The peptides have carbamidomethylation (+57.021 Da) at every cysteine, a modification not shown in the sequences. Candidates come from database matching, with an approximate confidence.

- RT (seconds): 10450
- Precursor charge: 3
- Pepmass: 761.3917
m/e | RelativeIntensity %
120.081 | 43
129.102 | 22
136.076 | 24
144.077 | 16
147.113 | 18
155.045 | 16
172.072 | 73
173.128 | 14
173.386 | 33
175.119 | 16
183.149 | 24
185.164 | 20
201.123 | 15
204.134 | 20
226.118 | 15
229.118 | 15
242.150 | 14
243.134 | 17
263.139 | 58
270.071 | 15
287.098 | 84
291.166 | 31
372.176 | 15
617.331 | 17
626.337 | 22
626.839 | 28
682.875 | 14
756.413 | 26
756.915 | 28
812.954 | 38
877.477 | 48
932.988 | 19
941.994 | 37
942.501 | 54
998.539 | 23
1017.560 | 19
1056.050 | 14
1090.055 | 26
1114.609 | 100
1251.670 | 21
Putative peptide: NGDLEEIFLHPGE(me)SVIQVSGK
Confidence: medium, 80%
Precursor neutral mass: 2281.153 Da
Fragment assignments: 1114.609 y11 | 287.098 b3 | 172.072 b2 | 942.501 y17^2 13C | 877.477 y16^2 | 120.081 imm F | 812.954 y15^2 | 941.994 y17^2 | 291.166 y3 | 626.839 y12^2 13C | 756.915 y14^2 13C | 756.413 y14^2 | 998.539 y18^2 | 626.337 y12^2 | 129.102 y1-H2O | 1251.670 y12 | 204.134 y2 | 932.988 y17-H2O^2 | 1017.560 y10 | 147.113 y1 | 617.331 y12-H2O^2 | 243.134 internal-LE | 144.077 a2 | 155.045 b2-NH3 | 270.071 b3-NH3 | 201.123 internal-DL-CO | 372.176 internal-LEE | 229.118 internal-DL | 242.150 internal-IQ | 682.875 y13^2 | 1056.050 y19^2

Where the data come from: The sample: organism: human gut microbiota; material: fecal microbes (stool). Proteolysis: trypsin. Acquisition details: instrument Orbitrap Fusion, fragmentation HCD.